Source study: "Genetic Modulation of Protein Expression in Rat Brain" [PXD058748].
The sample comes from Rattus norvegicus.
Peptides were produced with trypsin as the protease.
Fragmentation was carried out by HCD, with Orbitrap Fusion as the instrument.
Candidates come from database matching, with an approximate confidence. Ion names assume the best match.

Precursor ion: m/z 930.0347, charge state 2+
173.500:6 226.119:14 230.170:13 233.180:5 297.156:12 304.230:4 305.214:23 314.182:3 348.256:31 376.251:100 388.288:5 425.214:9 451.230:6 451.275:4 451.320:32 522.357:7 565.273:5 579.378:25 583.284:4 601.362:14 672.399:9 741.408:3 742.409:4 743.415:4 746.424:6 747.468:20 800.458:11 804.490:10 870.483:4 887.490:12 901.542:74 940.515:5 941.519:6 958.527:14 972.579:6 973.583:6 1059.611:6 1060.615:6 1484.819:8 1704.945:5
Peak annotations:
b1+	376.251
y7+	901.542
y1+	451.320
a1+	348.256
y3+	579.378
whole tag	305.214
y5+	747.468
b3+	601.362
b7+	958.527
int(PQ)	226.119
b6+	887.490
int(PQA)	297.156
b5+	800.458
y6+	804.490
b4+	672.399
int(PQAQ)	425.214
y2+	522.357
y8+ M+1	973.583
int(PGPAGA)	451.230
y8+	972.579
y9+ M+1	1060.615
y9+	1059.611
b7-H2O+	940.515
y7++	451.275
y13++	742.409
int(PQAQSA)	583.284
Best candidate: (tmtpro)-APQAQSAPGPAGAK(tmtpro)
Match confidence: 99%
Mods: a TMTpro tag on the N-terminus and a TMTpro tag on K14; Molecular formula: C69[13C]14H137N19[15N]4O24; Calculated mass: 1858.0558 Da; Mass error: -0.5 ppm; Cleavages seen: 11 of 13; Protein: Protein bassoon (Bsn, O88778); Location: 3871-3884; Order taken from the database: P2-Q3, P10-A11